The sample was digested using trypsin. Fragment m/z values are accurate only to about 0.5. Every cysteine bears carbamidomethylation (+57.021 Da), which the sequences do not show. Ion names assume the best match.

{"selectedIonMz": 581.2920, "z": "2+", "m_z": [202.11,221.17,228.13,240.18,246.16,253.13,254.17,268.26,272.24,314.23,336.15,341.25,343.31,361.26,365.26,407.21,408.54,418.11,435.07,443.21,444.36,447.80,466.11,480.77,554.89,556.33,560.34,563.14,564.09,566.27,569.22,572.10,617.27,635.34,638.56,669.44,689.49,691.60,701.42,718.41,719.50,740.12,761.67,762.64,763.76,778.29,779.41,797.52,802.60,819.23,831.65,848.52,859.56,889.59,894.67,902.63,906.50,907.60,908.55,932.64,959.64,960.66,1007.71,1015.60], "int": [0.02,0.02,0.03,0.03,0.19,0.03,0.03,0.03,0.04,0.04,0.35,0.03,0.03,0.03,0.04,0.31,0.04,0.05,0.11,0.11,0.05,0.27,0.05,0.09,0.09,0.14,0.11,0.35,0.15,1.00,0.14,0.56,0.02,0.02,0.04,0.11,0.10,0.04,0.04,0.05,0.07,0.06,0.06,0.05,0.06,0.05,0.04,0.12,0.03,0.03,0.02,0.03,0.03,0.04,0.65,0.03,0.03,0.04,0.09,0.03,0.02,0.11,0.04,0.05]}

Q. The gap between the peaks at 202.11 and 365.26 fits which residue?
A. The match is tyrosine (Y): gap 163.15, residue mass 163.06.

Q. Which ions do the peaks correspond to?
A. 314.23 -> y_2 | 443.21 -> y_3 | 556.33 -> y_4 | 669.44 -> y_5 | 797.52 -> y_6 | 960.66 -> y_7 | 480.77 -> y_7^2+ | 202.11 -> b_2 | 365.26 -> b_3 | 719.50 -> b_6 | 848.52 -> b_7 | 701.42 -> b_6-H2O | 572.10 -> prec-H2O^2+

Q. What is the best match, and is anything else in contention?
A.
- NSYQLIEER[+10.0083] | 99%

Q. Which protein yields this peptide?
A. Cysteine--tRNA ligase (cysS, A6QEI2), residues 320 to 328.

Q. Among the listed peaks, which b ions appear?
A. b2, b3, b6 and b7.

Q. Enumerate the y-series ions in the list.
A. y2, y3, y4, y5, y6 and y7.

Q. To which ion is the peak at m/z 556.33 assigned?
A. The identity of the m/z 556.33 peak is y_4: the last 4 residues (IEER), charge 1+.